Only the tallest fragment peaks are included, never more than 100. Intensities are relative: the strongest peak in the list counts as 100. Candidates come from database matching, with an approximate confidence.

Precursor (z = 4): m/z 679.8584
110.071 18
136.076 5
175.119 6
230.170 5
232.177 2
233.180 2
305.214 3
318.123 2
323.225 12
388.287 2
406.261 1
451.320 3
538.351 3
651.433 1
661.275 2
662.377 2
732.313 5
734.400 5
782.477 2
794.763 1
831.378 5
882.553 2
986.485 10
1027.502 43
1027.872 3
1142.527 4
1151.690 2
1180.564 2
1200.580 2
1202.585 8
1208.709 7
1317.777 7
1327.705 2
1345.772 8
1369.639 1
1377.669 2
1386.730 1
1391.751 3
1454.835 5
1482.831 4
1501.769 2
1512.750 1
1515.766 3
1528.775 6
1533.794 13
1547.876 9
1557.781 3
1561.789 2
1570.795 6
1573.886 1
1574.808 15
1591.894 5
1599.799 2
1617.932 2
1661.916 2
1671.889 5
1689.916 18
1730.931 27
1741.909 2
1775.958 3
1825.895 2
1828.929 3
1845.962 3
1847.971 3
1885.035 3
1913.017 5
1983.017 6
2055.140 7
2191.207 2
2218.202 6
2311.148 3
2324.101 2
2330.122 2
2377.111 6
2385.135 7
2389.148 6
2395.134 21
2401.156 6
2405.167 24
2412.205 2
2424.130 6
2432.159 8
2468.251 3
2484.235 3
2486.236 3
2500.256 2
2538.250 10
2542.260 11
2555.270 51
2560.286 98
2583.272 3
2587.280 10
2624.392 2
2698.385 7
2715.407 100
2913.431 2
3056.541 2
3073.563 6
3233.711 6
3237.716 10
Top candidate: [+304.2071]-TAQEHDK[+304.2071]RDPVVAYYC[+57.0215]R (99%)
Mods: a TMTpro tag on the N-terminus, a TMTpro tag on K7 and carbamidomethylation on C16
Calculated mass: 2715.4048 Da
Mass error: -0.1 ppm
Intensity explained: 22%
Cleavages seen: 11 of 16
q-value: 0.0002
Measured neutral mass: 2715.404 Da
Residues the ladder does not order: A2-E4, K7-R8, P10-V11
Marked peaks: y8 (1027.502) | y11 (1730.931) | b9 (1689.916) | immonium H (110.071) | b6 (986.485) | y1 (175.119) | y13 (1983.017) | immonium Y (136.076) | y6 (831.378) | b4 (734.400) | y5 (732.313) | y9 (1142.527) | y12 (1845.962) | y12-17 (1828.929) | y16 (2311.148) | tag ion (305.214) | y2-17 (318.123) | b12^3 (662.377) | a9 (1661.916) | y4 (661.275) | b15^3 (794.763) | b1 (406.261)

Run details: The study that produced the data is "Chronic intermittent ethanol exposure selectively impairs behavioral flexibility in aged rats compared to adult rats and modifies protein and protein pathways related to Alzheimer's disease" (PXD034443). Sample species: Rattus norvegicus. Sample conditions: material: hippocampus; time: young adult (8 weeks old at start); tmt mix: ethanol gavage and water gavage rats; fraction: 24. Protease used: trypsin. MS used: Q Exactive HF.